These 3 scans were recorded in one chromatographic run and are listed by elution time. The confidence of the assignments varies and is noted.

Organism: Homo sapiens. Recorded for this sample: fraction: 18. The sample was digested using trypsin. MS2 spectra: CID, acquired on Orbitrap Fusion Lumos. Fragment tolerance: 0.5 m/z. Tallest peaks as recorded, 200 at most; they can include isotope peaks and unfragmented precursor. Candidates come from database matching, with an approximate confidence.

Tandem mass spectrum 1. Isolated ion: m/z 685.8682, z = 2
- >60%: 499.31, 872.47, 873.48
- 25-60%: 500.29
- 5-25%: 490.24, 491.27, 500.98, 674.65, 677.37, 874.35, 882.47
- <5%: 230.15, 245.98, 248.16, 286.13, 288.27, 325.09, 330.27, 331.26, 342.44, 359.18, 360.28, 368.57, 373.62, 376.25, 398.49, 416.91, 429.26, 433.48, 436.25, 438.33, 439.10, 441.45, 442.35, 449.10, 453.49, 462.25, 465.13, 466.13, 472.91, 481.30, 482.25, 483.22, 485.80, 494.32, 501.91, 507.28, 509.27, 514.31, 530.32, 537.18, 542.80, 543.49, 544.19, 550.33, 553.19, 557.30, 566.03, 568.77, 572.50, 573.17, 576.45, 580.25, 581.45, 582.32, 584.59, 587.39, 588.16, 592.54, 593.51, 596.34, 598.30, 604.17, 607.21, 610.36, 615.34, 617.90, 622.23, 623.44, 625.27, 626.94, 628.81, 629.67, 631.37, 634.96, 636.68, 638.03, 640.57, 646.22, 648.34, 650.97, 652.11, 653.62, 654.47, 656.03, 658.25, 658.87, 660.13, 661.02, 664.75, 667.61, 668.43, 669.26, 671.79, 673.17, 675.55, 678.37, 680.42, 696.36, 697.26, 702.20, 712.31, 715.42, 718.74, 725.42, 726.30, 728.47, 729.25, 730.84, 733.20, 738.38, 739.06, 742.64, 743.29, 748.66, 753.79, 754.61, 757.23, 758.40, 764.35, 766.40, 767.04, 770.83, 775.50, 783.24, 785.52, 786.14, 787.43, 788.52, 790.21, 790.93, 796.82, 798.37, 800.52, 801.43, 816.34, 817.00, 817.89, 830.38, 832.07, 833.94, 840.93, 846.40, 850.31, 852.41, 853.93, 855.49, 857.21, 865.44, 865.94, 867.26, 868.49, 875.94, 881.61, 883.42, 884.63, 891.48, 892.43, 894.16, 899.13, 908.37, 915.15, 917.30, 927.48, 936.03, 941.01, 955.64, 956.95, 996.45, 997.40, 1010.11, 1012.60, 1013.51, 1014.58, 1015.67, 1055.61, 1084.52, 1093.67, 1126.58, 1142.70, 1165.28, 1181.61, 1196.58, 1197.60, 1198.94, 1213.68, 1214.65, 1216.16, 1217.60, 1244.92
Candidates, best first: unidentified

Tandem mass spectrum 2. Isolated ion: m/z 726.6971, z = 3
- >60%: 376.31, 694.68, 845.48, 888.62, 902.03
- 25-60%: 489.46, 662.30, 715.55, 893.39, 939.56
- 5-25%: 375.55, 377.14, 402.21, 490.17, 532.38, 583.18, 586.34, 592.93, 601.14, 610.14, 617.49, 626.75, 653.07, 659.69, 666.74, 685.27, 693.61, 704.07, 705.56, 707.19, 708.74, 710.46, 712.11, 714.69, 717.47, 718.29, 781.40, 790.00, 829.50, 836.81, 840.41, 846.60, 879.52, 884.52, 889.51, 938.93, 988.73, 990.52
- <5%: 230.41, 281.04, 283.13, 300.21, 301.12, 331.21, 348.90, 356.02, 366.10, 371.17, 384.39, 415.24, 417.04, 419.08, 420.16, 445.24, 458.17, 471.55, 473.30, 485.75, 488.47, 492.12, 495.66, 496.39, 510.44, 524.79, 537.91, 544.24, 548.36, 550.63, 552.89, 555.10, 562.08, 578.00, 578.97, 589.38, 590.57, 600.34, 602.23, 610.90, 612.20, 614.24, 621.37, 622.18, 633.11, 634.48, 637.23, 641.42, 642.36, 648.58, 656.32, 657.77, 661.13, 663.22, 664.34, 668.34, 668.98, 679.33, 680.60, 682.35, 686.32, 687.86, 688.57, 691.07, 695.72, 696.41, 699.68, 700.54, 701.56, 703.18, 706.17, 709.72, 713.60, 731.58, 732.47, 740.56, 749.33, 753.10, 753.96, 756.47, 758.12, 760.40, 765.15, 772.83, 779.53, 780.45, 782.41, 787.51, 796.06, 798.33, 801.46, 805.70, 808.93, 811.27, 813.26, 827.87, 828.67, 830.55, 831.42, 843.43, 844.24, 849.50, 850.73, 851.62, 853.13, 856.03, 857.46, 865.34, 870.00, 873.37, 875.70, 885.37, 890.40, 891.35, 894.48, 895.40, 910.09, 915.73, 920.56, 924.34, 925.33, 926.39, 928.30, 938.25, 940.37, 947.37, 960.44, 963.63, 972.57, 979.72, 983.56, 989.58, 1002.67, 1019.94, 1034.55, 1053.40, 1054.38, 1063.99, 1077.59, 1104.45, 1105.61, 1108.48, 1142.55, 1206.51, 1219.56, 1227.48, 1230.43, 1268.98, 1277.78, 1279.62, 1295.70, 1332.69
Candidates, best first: not identified

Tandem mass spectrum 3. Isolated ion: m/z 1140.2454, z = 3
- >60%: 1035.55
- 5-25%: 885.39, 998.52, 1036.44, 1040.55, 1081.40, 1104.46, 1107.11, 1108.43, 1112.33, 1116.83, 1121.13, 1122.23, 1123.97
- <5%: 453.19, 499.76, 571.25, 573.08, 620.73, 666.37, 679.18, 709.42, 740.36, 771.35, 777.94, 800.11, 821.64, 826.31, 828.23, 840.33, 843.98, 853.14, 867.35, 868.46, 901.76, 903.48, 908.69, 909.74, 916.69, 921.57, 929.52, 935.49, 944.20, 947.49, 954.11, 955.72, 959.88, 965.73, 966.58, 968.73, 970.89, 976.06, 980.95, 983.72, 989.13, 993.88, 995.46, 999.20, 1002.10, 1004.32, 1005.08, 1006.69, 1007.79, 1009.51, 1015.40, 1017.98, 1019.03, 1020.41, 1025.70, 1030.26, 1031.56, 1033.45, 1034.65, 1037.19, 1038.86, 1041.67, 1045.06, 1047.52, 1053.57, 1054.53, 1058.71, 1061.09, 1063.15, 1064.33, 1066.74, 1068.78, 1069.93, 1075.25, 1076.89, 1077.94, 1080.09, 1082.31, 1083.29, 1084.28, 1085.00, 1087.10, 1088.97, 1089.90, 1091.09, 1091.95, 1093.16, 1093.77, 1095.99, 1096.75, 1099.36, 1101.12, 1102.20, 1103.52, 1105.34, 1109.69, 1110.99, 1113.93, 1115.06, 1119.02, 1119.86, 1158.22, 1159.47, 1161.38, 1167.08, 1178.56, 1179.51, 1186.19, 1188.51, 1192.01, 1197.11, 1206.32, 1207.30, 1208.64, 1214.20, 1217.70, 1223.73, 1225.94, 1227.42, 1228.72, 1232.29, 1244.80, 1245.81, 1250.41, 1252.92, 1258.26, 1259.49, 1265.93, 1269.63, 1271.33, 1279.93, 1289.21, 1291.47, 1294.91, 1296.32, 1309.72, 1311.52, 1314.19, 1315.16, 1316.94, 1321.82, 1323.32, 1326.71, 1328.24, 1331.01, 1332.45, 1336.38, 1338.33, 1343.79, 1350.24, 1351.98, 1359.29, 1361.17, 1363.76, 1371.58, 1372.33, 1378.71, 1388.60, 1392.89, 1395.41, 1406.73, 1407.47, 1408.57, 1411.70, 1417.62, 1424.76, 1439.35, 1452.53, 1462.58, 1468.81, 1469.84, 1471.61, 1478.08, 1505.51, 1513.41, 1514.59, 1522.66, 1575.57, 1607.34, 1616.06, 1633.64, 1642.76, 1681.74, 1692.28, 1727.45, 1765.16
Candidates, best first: unidentified